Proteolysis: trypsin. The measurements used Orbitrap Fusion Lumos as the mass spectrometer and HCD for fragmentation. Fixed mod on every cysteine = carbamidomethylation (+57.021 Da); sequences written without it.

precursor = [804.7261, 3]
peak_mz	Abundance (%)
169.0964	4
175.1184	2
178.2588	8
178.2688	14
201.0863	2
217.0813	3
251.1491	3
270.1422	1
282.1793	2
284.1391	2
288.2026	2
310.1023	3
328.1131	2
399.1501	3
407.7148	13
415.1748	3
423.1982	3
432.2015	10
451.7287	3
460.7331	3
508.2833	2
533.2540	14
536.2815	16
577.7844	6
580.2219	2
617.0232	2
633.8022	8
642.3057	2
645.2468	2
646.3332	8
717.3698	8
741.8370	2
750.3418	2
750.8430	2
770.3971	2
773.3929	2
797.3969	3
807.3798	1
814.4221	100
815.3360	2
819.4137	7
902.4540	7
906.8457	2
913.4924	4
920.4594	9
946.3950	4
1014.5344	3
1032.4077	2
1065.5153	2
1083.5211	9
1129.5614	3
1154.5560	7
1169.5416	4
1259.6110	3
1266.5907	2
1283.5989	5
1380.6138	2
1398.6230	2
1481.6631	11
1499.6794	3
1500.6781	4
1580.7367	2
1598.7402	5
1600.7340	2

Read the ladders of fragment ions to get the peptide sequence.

Precursor at m/z 804.7261 and 3+, hence neutral mass 2411.156 Da.

y series read C-terminus first; origin at water plus a proton (19.018):
y1 175.1184: +156.1006 = R
y3 432.2015: +257.0831 = a mass that would fit C(+57.02) + P, or E + Q
y4 533.2540: +101.0525 = T
y5 646.3332: +113.0792 = L/I
y6 717.3698: +71.0366 = A
y7 814.4221: +97.0523 = P
y8 913.4924: +99.0703 = V
y9 1014.5344: +101.0420 = T
y10 1129.5614: +115.0270 = D
From the final y ion to the whole peptide (MH+): 1282.60 = a gap that this step does not resolve

Start at 1.007 (a proton) and follow the b series from the N-terminus:
b2 251.1491: +250.1418 = a mass that would fit H + L/I
b4 423.1982: +172.0491 = a mass that would fit D + G
b5 536.2815: +113.0833 = L/I
b7 819.4137: +283.1322 = a mass that would fit P + W
b8 920.4594: +101.0457 = T
b9 1083.5211: +163.0617 = Y
b10 1154.5560: +71.0349 = A
b11 1283.5989: +129.0429 = E
b12 1398.6230: +115.0241 = D
b13 1499.6794: +101.0564 = T
b14 1598.7402: +99.0608 = V

Partial sequence: [250.1418][172.0491]L[283.1322]TYAEDTVPALT[257.0831]R. L is written for L/I.

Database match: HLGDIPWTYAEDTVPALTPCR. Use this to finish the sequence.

- HL: calculated 250.143, observed 250.1418
- GD: calculated 172.048, observed 172.0491
- PW: calculated 283.132, observed 283.1322
- PC(cam): calculated 257.083, observed 257.0831
Calculated mass 2411.158 Da; observed 2411.156 Da.

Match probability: 99%
Explained peaks:
814.4221	y7
536.2815	b5
533.2540	y4
407.7148	y7++
1481.6631	b13-H2O
432.2015	y3
1083.5211	b9
920.4594	b8
717.3698	y6
646.3332	y5
1154.5560	b10
902.4540	b8-H2O
819.4137	b7
577.7844	b10++
1598.7402	b14
1283.5989	b11
1500.6781	b13 M+1
169.0964	int. PA
913.4924	y8
451.7287	b8-H2O++
415.1748	y3-NH3
460.7331	b8++
1129.5614	y10
423.1982	b4
1014.5344	y9
217.0813	int. DT
1499.6794	b13
251.1491	b2
750.8430	b13++ M+1
1398.6230	b12
750.3418	b13++
1380.6138	b12-H2O
1065.5153	b9-H2O
201.0863	int. AE
508.2833	a5
282.1793	int. PAL
284.1391	int. PW
1580.7367	b14-H2O
175.1184	y1
642.3057	b11++